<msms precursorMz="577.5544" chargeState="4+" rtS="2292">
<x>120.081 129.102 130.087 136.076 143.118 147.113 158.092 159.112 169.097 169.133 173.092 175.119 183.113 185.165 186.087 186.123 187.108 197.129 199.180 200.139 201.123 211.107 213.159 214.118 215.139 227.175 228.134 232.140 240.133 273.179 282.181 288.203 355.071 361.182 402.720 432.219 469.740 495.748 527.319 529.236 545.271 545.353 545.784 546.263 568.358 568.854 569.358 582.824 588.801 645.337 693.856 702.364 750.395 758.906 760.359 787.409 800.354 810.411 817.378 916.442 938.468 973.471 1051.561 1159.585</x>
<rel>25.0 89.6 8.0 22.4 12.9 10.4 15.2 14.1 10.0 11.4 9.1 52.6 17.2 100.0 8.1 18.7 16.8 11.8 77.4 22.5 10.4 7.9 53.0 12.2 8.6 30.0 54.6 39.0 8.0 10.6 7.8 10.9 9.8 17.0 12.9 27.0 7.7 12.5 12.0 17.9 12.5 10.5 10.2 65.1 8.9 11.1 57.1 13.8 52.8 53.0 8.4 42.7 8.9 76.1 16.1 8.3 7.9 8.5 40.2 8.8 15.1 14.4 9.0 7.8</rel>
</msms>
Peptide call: LITAKDHASVQLNVGDVNAEGR - firm
PTMs: none
Precursor mass error: -4.1 ppm
Intensity explained: 32%
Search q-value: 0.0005
Ions assigned: y1-NH3+ (158.09), y1+ (175.12), a2+ (199.18), b2+ (227.18), y2+ (232.14), y3+ (361.18), y4+ (432.22), y5-NH3+ (529.24), y5+ (546.26), b11++ (582.82), y6+ (645.34), y7+ (760.36), y8-NH3+ (800.35), y8+ (817.38), y9+ (916.44)

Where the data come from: The proteins underwent trypsin digestion. MS/MS on Q Exactive, fragmentation by HCD.